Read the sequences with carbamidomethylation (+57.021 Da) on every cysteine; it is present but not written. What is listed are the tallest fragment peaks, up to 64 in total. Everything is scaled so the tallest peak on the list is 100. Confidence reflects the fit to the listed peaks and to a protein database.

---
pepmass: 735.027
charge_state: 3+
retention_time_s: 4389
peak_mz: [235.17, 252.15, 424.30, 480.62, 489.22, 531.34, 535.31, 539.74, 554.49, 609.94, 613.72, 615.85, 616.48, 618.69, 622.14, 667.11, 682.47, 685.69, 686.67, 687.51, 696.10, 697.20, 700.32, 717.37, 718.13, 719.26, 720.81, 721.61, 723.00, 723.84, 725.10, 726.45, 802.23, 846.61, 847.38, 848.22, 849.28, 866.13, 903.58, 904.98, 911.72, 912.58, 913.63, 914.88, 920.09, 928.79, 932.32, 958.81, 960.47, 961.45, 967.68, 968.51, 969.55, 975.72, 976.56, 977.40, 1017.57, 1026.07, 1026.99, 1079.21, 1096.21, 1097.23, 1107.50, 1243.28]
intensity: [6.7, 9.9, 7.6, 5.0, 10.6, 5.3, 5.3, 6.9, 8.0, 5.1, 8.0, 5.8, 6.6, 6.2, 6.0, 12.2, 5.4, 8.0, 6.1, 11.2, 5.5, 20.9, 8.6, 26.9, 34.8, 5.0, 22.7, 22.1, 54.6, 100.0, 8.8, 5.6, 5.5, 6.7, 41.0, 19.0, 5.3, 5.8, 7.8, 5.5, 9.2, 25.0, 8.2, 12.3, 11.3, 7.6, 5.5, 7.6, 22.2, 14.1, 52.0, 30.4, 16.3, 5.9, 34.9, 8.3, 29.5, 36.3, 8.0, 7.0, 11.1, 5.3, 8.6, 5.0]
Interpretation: NHQEEDLTEFLCANHVLK(+6.02)
Estimated confidence: 99%
Modified residues: a heavy SILAC label on K18
Formula: C88[13C]6H145N27O32S
Calculated monoisotopic mass: 2202.0471 Da
Share of listed intensity explained: 40%
Cleavages seen: 11 of 17
Organism: Mus musculus
Precursor neutral mass: 2202.059 Da
Order taken from the database: E4-T8, N14-H15, V16-L17
Fragment ions: 235.17 -> b2-NH3+ | 252.15 -> b2+ | 424.30 -> y7++ | 539.74 -> b9-H2O++ | 554.49 -> y9++ | 609.94 -> y10-H2O++ | 616.48 -> y5+ | 618.69 -> y10++ | 687.51 -> y6+ | 697.20 -> y17+++ | 847.38 -> y7+ | 848.22 -> y7+ 13C | 903.58 -> y15-H2O++ | 912.58 -> y15++ | 920.09 -> b15++ | 960.47 -> y8+ | 961.45 -> y8+ 13C | 967.68 -> y16-H2O++ or b8+ | 976.56 -> y16++ | 1026.07 -> b17++ | 1096.21 -> b9+ | 1097.23 -> b9+ 13C | 1107.50 -> y9+

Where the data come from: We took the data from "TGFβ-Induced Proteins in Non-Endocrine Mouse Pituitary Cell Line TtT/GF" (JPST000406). The biological source of the sample is Mus musculus. Conditions of this sample: strain: TtT/GF; material: cultured cells; silac mix: vehicle (light) and SB431542 TGFβ receptor I inhibitor (heavy); fraction: fraction 5. The protein sample was treated with trypsin for digestion. Note that the instrument was LTQ Orbitrap. Fragments were measured at unit resolution, so match them within 0.5 m/z.